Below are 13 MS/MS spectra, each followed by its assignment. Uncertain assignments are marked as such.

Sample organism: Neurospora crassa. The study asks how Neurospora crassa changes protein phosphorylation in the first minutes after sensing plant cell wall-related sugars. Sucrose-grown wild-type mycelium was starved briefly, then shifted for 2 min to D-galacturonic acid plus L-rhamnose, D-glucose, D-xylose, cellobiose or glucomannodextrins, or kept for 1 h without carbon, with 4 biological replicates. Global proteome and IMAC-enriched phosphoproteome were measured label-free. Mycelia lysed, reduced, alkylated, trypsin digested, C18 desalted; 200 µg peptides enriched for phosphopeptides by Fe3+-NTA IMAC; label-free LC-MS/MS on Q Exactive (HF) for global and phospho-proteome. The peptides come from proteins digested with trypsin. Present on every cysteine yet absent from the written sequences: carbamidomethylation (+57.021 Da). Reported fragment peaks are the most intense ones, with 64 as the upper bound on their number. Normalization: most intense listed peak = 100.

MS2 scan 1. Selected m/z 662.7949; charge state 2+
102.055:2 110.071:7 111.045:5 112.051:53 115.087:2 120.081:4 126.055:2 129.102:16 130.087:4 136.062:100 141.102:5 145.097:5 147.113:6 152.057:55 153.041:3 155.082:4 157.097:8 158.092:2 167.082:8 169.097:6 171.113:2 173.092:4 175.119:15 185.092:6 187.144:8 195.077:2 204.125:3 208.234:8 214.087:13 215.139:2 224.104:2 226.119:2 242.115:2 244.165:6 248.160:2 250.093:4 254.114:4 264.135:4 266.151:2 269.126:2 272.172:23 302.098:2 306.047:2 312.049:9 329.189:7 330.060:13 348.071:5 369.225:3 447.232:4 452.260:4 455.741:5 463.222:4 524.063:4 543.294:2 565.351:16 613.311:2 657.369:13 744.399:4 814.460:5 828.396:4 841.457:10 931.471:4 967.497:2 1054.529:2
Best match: ATSGS[+79.9663]PSPLANSR
Match confidence: 0.85
Runners-up: none
Calculated mass: 1323.5820 Da
Cleavages seen: 6 of 12
Protein match: Ubiquitin-like protease family profile domain-containing protein (NCU01366, V5IP91)
Observed mass: 1323.575 Da
Residues the ladder does not order: A1-T2, S3-S5, P8-L9, A10-S12
Peak assignments: a2 = 145.097, b2-H2O = 155.082, y1-NH3 = 158.092, b2 = 173.092, y1 = 175.119, b3-H2O = 242.115, y6^2 = 329.189, y4 = 447.232, y9-H3PO4^2 = 455.741, y5-NH3 = 543.294, y6 = 657.369, y7 = 744.399, y8 = 841.457, y10-H3PO4 = 967.497, y11-H3PO4 = 1054.529

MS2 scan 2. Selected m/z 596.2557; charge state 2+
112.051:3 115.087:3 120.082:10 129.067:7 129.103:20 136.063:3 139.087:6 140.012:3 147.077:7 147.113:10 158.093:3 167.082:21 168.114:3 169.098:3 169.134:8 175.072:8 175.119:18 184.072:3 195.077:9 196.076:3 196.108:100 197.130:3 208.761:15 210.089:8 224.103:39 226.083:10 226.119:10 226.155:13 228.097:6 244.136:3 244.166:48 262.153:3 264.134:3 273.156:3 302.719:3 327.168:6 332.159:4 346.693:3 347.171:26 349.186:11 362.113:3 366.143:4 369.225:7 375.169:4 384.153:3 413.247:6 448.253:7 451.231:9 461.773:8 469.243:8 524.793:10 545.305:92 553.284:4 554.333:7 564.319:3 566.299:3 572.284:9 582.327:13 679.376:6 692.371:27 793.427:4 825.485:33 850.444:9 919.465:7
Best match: SSS[+79.9663]GTFPVSSR
Match confidence: 0.85
Runners-up: SS[+79.9663]SGTFPVSSR (confidence 0.05); S[+79.9663]SSGTFPVSSR (confidence 0.05)
Positional isomers that this scan does not fully resolve.
Calculated mass: 1190.4969 Da
Cleavages seen: 9 of 10
Protein match: Uncharacterized protein (NCU08599, V5IRJ0)
Observed mass: 1190.497 Da
Residues the ladder does not order: none
Peak assignments, taking the likeliest candidate: F immonium = 120.082, a2 = 147.077, y1-NH3 = 158.093, b2 = 175.072, y1 = 175.119, y2-H2O = 244.136, y2 = 262.153, y5^2 = 273.156, y3-NH3 = 332.159, y6^2 = 346.693, y3 = 349.186, y4 = 448.253, y5 = 545.305, y6 = 692.371, y7 = 793.427, y8 = 850.444, y9-H3PO4 = 919.465

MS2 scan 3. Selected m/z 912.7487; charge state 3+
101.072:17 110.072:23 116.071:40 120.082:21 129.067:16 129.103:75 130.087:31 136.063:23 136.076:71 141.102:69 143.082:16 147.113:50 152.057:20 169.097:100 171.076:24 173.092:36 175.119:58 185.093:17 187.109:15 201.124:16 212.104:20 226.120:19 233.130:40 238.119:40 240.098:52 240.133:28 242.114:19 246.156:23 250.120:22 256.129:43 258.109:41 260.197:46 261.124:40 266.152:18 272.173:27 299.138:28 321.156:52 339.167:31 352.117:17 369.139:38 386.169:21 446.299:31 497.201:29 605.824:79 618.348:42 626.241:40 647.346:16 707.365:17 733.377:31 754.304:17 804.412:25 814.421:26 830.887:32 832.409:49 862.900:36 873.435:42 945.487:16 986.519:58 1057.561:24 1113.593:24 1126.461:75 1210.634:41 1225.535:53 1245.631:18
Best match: [-17.0265]-QQEQEQKEDVPASTALS[+79.9663]ADGDSVLK
Match confidence: 0.99
Runners-up: none
Calculated mass: 2735.2175 Da
Cleavages seen: 13 of 24
Protein match: Apopolysialoglycoprotein (NCU02006, Q7SFM6)
Observed mass: 2735.224 Da
Residues the ladder does not order: Q1-Q2, K7-D9, P11-S17, G20-D21, S22-V23
Peak assignments: Q immonium = 101.072, y1-H2O = 129.103, y1-NH3 = 130.087, y1 = 147.113, a2 = 212.104, int PAS-H2O = 238.119, b2 = 240.098, int PAS = 256.129, y2 = 260.197, b3-NH3 = 352.117, b3 = 369.139, int QEQ = 386.169, y4 = 446.299, b4 = 497.201, y6 = 618.348, b5 = 626.241, y15-H3PO4^2 = 707.365, y7 = 733.377, b6 = 754.304, y8 = 804.412, y17-H3PO4^2 = 814.421, y9-H3PO4 = 873.435, y10-H3PO4 = 986.519, y11-H3PO4 = 1057.561, b9 = 1126.461, b10 = 1225.535, y13-H3PO4 = 1245.631

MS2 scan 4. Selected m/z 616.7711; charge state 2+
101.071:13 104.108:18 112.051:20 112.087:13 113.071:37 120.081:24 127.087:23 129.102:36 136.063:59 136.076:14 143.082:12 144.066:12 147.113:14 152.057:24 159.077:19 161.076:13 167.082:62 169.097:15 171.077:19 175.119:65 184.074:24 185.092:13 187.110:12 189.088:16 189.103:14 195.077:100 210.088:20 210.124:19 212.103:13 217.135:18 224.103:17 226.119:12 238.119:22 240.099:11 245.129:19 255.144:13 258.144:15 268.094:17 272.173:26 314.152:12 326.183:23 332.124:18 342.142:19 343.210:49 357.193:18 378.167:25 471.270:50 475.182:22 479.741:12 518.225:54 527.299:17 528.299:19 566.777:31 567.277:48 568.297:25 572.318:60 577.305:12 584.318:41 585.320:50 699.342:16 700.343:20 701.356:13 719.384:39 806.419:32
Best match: GTS[+79.9663]TSFTGAPAR
Match confidence: 0.50
Runners-up: GTST[+79.9663]SFTGAPAR (confidence 0.45)
Positional isomers that this scan does not fully resolve.
Protein match: Myb-like domain-containing protein (NCU01991, Q7SFP0)
Observed mass: 1231.528 Da
Peak assignments, taking the likeliest candidate: R-NH3 immonium = 112.087, F immonium = 120.081, b2 = 159.077, y1 = 175.119, int GAP = 226.119, y3-NH3 = 326.183, y3 = 343.210, y5 = 471.270, y6 = 572.318, y7 = 719.384, y8 = 806.419

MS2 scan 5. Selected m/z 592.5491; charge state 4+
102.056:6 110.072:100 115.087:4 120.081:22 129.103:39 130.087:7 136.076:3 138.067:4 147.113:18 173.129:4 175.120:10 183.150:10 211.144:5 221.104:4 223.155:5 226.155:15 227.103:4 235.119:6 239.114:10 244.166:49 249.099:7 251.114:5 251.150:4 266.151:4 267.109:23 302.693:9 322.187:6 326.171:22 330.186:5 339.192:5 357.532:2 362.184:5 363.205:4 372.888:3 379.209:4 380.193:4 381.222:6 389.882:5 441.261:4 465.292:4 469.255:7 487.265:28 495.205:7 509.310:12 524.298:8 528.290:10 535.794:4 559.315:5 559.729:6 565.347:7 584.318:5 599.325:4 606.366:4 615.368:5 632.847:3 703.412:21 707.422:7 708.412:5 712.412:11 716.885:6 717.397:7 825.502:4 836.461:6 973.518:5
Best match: [+42.0106]-AHKSS[+79.9663]AVADEPIDVLFALHPK
Match confidence: 0.55
Runners-up: [+42.0106]-AHKS[+79.9663]SAVADEPIDVLFALHPK (confidence 0.45)
Positional isomers that this scan does not fully resolve.
Protein match: DJ-1/PfpI domain-containing protein (NCU08330, Q7SA59)
Observed mass: 2366.167 Da
Peak assignments, taking the likeliest candidate: E immonium = 102.056, H immonium = 110.072, F immonium = 120.081, y1-H2O = 129.103, y1-NH3 = 130.087, y1 = 147.113, y2-H2O = 226.155, y2 = 244.166, b2 = 251.114, int ALH = 322.187, int PID = 326.171, b3-NH3 = 362.184, b3 = 379.209, y3 = 381.222, int FALH = 469.255, b9^2 = 495.205, b10^2 = 559.729, y5 = 565.347, y6 = 712.412, y7 = 825.502

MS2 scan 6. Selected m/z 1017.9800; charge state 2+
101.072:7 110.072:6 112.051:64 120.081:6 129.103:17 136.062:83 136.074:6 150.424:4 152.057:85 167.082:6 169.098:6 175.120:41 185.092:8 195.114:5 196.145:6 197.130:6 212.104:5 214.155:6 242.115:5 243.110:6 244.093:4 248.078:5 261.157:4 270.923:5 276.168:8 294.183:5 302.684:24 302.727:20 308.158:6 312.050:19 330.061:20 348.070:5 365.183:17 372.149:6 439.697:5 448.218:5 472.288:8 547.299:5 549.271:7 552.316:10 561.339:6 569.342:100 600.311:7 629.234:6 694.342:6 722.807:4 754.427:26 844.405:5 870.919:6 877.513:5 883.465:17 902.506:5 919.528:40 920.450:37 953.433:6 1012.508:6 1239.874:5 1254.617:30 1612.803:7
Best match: QLT[+79.9663]GTTVNQEEGQPPVTR
Match confidence: 0.45
Runners-up: QLTGTT[+79.9663]VNQEEGQPPVTR (confidence 0.35); QLTGT[+79.9663]TVNQEEGQPPVTR (confidence 0.20)
Positional isomers that this scan does not fully resolve.
Protein match: Phospholipid-transporting ATPase (NCU03592, Q7S7W1)
Observed mass: 2033.945 Da
Peak assignments, taking the likeliest candidate: a1 = 101.072, y1 = 175.120, a2 = 214.155, y2 = 276.168, int PPV = 294.183, y4 = 472.288, y5-NH3 = 552.316, y5 = 569.342, y7 = 754.427, y8 = 883.465, y9 = 1012.508, y11 = 1254.617, y15 = 1612.803

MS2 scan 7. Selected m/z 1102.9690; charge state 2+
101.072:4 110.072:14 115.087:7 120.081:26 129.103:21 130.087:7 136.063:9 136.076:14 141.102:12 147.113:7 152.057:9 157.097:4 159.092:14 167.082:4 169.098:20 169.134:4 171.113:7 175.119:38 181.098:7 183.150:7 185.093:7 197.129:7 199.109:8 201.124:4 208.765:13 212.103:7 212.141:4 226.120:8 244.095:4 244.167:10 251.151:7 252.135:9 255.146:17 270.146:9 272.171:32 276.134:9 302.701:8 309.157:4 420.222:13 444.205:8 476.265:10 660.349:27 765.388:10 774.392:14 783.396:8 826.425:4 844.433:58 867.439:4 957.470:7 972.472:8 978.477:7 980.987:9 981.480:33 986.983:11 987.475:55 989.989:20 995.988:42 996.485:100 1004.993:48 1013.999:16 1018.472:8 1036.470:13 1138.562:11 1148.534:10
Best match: QFWPS[+79.9663]SRPQS[+79.9663]PSPSGFPR
Match confidence: 0.45
Runners-up: QFWPSS[+79.9663]RPQS[+79.9663]PSPSGFPR (confidence 0.40)
Positional isomers that this scan does not fully resolve.
Protein match: choline-phosphate cytidylyltransferase (NCU03880, Q7RXH0)
Observed mass: 2203.923 Da
Peak assignments, taking the likeliest candidate: a1 = 101.072, F immonium = 120.081, W immonium = 159.092, y1 = 175.119, y2-NH3 = 255.146, y2 = 272.171, b2 = 276.134, b3-H2O = 444.205, y4 = 476.265, y6 = 660.349, y8-H2O = 826.425, y8 = 844.433, y11-H3PO4 = 1138.562

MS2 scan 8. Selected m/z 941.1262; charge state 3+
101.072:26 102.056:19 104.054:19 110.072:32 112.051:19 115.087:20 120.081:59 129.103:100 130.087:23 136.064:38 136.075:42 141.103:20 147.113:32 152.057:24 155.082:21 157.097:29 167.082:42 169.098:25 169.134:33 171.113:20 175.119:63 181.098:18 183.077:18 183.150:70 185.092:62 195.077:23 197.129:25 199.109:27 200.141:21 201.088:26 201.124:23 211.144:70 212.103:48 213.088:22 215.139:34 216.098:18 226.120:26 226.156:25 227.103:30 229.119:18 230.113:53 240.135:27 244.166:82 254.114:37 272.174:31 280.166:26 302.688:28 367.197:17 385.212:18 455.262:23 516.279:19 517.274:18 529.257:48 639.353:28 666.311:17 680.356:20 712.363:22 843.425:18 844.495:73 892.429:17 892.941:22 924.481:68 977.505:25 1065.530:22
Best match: LPSSPLPAPRS[+79.9663]PNSTISDPSTPSPNPK
Match confidence: 0.35
Runners-up: LPSSPLPAPRSPNSTIS[+79.9663]DPSTPSPNPK (confidence 0.25); LPSSPLPAPRSPNST[+79.9663]ISDPSTPSPNPK (confidence 0.10); LPSSPLPAPRSPNS[+79.9663]TISDPSTPSPNPK (confidence 0.10)
Positional isomers that this scan does not fully resolve.
Observed mass: 2820.357 Da
Peak assignments, taking the likeliest candidate: y1-H2O = 129.103, y1-NH3 = 130.087, y1 = 147.113, a2 = 183.150, b2 = 211.144, y2-H2O = 226.156, y2 = 244.166, b3-H2O = 280.166, b4-H2O = 367.197, b4 = 385.212, y4 = 455.262, y6 = 639.353, y9 = 924.481

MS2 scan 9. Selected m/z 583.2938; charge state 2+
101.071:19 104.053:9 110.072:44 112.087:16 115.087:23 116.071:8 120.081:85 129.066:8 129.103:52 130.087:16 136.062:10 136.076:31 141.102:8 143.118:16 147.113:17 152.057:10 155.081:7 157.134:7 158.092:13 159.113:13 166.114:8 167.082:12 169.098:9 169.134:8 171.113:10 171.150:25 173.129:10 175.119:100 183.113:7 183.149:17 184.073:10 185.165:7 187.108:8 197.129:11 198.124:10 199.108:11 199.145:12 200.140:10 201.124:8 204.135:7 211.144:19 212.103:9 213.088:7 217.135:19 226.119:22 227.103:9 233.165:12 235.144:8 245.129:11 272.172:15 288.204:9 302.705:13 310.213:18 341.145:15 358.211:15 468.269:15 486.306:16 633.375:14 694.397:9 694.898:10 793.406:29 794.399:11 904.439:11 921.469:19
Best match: FPQCFPTIR
Match confidence: 0.99
Runners-up: none
Calculated mass: 1164.5750 Da
Cleavages seen: 6 of 8
Protein match: Translation machinery-associated protein 20 (NCU08678, Q7S8V7)
Observed mass: 1164.573 Da
Residues the ladder does not order: F1-P2, P6-T7
Peak assignments: Q immonium = 101.071, R-NH3 immonium = 112.087, F immonium = 120.081, y1-NH3 = 158.092, y1 = 175.119, a2 = 217.135, y4-NH3^2 = 235.144, b2 = 245.129, y2 = 288.204, y4 = 486.306, y5 = 633.375, y6 = 793.406, y7-NH3 = 904.439, y7 = 921.469

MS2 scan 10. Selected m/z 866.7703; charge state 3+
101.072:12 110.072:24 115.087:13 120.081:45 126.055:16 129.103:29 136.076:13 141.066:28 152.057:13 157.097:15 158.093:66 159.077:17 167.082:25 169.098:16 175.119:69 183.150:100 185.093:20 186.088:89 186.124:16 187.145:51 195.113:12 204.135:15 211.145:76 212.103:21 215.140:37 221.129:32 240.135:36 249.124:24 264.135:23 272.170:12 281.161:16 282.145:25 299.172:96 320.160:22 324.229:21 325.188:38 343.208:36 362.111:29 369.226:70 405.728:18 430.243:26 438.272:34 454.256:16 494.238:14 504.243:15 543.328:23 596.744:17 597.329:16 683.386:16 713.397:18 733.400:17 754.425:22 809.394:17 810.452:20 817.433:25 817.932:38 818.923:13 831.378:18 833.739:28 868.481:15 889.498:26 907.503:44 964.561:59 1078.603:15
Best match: NAIPIINPATGITM[+15.9949]TS[+79.9663]PPPSVSPAR
Match confidence: 0.65
Runners-up: NAIPIINPATGITM[+15.9949]T[+79.9663]SPPPSVSPAR (confidence 0.10); NAIPIINPATGIT[+79.9663]M[+15.9949]TSPPPSVSPAR (confidence 0.10)
Positional isomers that this scan does not fully resolve.
Protein match: Uncharacterized protein (NCU01559, Q1K4Y0)
Observed mass: 2597.289 Da
Peak assignments, taking the likeliest candidate: a2 = 158.093, y1 = 175.119, b2 = 186.088, b3-H2O = 281.161, b3-NH3 = 282.145, b3 = 299.172, int IPI = 324.229, int INP = 325.188, y3 = 343.208, int S[+79.9663]PP = 362.111, y8^2 = 405.728, y4 = 430.243, int PIIN = 438.272, y9^2 = 454.256, y7 = 713.397, y8 = 810.452, y9-H2O = 889.498, y9 = 907.503

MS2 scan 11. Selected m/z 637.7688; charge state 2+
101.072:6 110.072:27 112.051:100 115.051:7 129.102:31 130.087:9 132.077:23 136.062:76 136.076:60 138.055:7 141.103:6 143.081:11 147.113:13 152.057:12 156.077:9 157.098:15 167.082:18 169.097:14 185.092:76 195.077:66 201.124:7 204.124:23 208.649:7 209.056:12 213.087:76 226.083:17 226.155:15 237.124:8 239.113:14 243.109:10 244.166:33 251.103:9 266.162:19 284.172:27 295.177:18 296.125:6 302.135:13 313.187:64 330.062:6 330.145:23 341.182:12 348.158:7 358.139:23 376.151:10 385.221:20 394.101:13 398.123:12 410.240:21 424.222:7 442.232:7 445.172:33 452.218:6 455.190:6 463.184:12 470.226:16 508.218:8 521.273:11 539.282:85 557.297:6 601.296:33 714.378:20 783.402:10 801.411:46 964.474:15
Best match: [+42.0106]-S[+79.9663]TYSLSETHK
Match confidence: 0.75
Runners-up: [+42.0106]-ST[+79.9663]YSLSETHK (confidence 0.20)
Positional isomers that this scan does not fully resolve.
Protein match: Serine hydroxymethyltransferase, cytosolic (for, P34898)
Observed mass: 1273.523 Da
Peak assignments, taking the likeliest candidate: H immonium = 110.072, y1-H2O = 129.102, y1-NH3 = 130.087, Y immonium = 136.076, y1 = 147.113, b2-H3PO4 = 213.087, y2-H2O = 266.162, y2 = 284.172, b3-H3PO4 = 376.151, y3 = 385.221, int SETH = 455.190, b4-H3PO4 = 463.184, y5 = 601.296, y6 = 714.378, y7-H2O = 783.402, y7 = 801.411, y8 = 964.474

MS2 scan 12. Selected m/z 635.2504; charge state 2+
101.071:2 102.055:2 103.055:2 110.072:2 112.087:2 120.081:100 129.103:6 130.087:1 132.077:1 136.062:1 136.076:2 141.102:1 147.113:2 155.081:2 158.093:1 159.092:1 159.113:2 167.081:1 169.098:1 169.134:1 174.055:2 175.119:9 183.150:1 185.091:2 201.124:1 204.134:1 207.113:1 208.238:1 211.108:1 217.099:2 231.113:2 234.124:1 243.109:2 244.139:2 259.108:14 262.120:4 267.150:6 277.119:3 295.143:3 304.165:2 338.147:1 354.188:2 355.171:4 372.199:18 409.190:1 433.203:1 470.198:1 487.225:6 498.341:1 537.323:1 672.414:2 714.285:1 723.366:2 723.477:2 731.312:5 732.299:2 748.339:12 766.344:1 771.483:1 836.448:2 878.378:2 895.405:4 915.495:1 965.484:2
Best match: [+42.0106]-SFFNFDQS[+79.9663]R
Match confidence: 0.99
Runners-up: none
Calculated mass: 1268.4863 Da
Cleavages seen: 2 of 8
Protein match: Topisomerase II associated protein (NCU06540, Q7S9I6)
Observed mass: 1268.486 Da
Residues the ladder does not order: S1-F2, F3-S8
Peak assignments: Q immonium = 101.071, a1 = 102.055, R-NH3 immonium = 112.087, F immonium = 120.081, y1-NH3 = 158.093, y1 = 175.119, int FN-CO = 234.124, y2-H3PO4 = 244.139, b2-H2O = 259.108, int FN = 262.120, int FF-CO = 267.150, b2 = 277.119, int FF = 295.143, y3-H3PO4 = 372.199, int FFN = 409.190, y4-H3PO4 = 487.225, y6-H3PO4 = 748.339, y7-H3PO4 = 895.405

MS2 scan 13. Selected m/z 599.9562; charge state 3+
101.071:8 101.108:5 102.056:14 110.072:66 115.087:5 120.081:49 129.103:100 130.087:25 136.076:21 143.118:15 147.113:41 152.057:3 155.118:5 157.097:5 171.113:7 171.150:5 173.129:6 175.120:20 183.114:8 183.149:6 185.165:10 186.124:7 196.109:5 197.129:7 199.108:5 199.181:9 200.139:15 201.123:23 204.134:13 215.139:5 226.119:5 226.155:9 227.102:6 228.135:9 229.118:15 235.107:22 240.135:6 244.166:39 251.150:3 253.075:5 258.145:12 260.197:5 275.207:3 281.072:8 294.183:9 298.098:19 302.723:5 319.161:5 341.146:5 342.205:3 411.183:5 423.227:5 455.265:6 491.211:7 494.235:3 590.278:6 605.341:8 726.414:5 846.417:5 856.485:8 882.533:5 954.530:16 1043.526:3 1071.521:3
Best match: DFNPDRLNVHVGDDGK
Match confidence: 0.90
Runners-up: none
Calculated mass: 1796.8442 Da
Cleavages seen: 6 of 15
Protein match: Uncharacterized protein (NCU08677, Q7S8V8)
Observed mass: 1796.847 Da
Residues the ladder does not order: D1-V9, G12-D13
Peak assignments: K immonium = 101.108, H immonium = 110.072, F immonium = 120.081, y1-H2O = 129.103, y1-NH3 = 130.087, y1 = 147.113, y2-H2O = 186.124, y2 = 204.134, a2 = 235.107, y3 = 319.161, y5 = 491.211, y6 = 590.278, a9 = 1043.526, b9 = 1071.521